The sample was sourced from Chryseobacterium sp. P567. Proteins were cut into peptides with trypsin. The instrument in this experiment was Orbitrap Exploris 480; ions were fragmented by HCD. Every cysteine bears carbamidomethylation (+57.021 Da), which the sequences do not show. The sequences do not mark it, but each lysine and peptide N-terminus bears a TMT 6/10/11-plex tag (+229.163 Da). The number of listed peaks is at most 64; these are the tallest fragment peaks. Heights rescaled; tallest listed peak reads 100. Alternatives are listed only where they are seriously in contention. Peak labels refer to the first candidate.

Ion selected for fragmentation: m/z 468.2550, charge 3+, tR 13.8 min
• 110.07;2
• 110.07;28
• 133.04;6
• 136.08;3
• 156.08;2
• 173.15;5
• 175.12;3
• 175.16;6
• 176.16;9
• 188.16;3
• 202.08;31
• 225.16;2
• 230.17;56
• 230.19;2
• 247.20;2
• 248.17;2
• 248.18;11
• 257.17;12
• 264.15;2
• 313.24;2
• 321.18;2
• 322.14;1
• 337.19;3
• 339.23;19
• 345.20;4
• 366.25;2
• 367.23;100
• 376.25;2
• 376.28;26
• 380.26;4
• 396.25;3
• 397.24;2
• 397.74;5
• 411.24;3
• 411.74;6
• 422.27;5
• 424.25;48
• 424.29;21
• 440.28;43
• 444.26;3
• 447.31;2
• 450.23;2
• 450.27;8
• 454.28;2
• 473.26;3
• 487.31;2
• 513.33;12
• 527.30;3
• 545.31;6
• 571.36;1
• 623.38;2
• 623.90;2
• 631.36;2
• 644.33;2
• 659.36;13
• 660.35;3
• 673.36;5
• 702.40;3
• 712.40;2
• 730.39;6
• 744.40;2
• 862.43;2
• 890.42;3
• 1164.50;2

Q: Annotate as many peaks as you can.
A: Imm-H at 110.07, Imm-C(cam) at 133.04, cleaved tag at 230.17, y2^2 at 257.17, y3^2 at 337.19, b1 at 345.20, y1 at 376.28, b2 at 444.26, y2 at 513.33, b3-H2O at 527.30, b3 at 545.31, a4 at 631.36, b4 at 659.36, y3 at 673.36, a5 at 702.40, b5 at 730.39, y4 at 744.40, a6 at 862.43, b6 at 890.42

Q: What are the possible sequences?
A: DVTNACHK (near certain, 99%)